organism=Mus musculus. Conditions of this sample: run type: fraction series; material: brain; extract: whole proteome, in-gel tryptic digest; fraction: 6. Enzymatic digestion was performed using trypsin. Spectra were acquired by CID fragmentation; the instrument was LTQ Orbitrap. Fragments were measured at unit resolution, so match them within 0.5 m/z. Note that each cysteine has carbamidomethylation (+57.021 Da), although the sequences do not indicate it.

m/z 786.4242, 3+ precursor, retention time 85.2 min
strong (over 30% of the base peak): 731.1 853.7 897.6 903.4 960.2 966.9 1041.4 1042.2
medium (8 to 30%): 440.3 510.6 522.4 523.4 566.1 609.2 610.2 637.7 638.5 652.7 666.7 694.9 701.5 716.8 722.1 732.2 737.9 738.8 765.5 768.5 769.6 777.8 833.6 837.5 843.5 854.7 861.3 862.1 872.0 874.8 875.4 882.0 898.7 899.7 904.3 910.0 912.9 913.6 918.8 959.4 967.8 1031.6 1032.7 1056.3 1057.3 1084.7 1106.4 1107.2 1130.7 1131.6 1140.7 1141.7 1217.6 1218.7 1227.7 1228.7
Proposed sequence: YLYLVLEHVSGGELFDYLVK
Assignment confidence: 0.90
Mods: none; Calculated mass: 2356.2355 Da; Precursor mass error: +6.5 ppm; Bond coverage: 13 of 19; Neutral mass: 2356.251 Da; Order taken from the database: Y1-L2, E7-H8, L14-F15, Y17-V19
Peak identities:
y4	522.4
y7 +LFD	897.6
y10 +GGE	1140.7
y11 +S	1227.7
y15^2	853.7
y16^2 +V	903.4
y18^2 +YL	1041.4
b3 +YLY	440.3
b6 +LVL	765.5
b8 +EH	1031.6
b9 +V	1130.7
b9^2	566.1
b10 +S	1217.6
b12^2 +GG	666.7
b13^2 +E	731.1
b15^2 +LF	861.3
b16^2 +D	918.8
b19^2 +YLV	1106.4
y4 M+1	523.4
y7 M+1	898.7
b10 M+1	1218.7